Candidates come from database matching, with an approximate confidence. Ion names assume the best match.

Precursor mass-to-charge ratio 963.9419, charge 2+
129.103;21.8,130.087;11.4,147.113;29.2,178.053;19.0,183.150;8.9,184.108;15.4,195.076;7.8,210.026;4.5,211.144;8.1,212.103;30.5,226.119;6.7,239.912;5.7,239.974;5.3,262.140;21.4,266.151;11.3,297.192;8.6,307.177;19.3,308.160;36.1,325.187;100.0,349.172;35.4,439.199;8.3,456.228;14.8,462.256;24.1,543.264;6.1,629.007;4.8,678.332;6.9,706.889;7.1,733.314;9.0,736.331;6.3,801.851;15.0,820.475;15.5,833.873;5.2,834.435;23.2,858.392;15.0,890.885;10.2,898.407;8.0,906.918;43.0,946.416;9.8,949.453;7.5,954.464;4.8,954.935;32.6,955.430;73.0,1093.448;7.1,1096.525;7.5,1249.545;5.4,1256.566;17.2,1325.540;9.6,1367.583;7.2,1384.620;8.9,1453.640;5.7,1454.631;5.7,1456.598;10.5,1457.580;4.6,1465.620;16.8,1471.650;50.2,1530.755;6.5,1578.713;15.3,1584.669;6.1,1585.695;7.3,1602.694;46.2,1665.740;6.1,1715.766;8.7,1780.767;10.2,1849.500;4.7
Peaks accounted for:
  129.103 y1-H2O
  130.087 y1-NH3
  147.113 y1
  183.150 int PI-CO
  184.108 a2
  195.076 b2-NH3
  211.144 int PI
  212.103 b2
  262.140 y2
  297.192 a3
  307.177 b3-H2O
  308.160 b3-NH3
  325.187 b3
  349.172 y3
  439.199 b4-NH3
  456.228 b4
  462.256 y4
  543.264 b5
  678.332 y6
  733.314 b12^2+
  736.331 y12^2+
  801.851 y13^2+
  834.435 y7
  858.392 y14^2+
  890.885 b15^2+
  898.407 y15-NH3^2+
  906.918 y15^2+
  949.453 y8
  954.935 parent-H2O^2+
  955.430 parent-NH3^2+
  1093.448 b9
  1096.525 y9
  1249.545 b10
  1256.566 y10
  1367.583 y11-NH3
  1384.620 y11
  1453.640 y12-H2O
  1454.631 y12-NH3
  1465.620 b12
  1471.650 y12
  1578.713 b13
  1584.669 y13-H2O
  1602.694 y13
  1665.740 b14
  1715.766 y14
  1780.767 b15
Top hit: NPIMSQC[Carbamidomethyl]FDRSELSDK
Assignment confidence: 99%
Monoisotopic mass: 1925.8611 Da
Precursor error: +4.2 ppm
From protein: Unconventional myosin-Ic (MYO1C, O00159)
Neutral mass: 1925.869 Da
Order taken from the database: S11-E12

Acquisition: Sample from Homo sapiens. Conditions of this sample: strain: HUVEC; material: endothelial cell lysate immunoprecipitate; treatment: VEGF; time: 60 min; method: nanoLC-MS/MS Q Exactive, label-free DDA. Protein cleavage by trypsin. The fragments were produced by HCD.